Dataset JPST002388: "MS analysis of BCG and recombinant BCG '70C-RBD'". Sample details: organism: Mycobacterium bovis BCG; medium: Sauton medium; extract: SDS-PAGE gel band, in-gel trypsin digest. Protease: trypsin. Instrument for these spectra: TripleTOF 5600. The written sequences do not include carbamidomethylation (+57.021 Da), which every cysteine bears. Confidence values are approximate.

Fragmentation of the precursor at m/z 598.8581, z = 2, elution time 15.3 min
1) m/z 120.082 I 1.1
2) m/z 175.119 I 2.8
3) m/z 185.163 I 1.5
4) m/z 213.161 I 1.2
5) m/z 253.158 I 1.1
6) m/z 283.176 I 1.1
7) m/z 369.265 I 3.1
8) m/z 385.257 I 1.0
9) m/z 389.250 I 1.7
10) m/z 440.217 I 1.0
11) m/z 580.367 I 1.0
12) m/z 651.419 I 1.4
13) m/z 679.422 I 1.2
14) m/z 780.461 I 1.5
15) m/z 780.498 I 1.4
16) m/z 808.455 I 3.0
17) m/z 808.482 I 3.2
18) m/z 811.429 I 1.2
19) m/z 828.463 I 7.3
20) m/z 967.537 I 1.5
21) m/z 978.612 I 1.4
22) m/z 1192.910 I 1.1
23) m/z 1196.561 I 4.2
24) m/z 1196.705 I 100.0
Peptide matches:
1) VLRPGGVELTR 0.99
Modified residues: none; Mass error: -1.7 ppm; Bond coverage: 6 of 10; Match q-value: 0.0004; Observed mass: 1195.702 Da; Residues the ladder does not order: V1-L2, P4-G6, L9-T10
Explained peaks: 175.119 (y1), 389.250 (y3), 828.463 (y8), 213.161 (b2), 369.265 (b3), 580.367 (b6), 679.422 (b7), 808.455 (b8), 811.429 (y8-NH3), 967.537 (y9-NH3), 253.158 (b5-H2O 2+), 185.163 (a2), 1196.705 (precursor)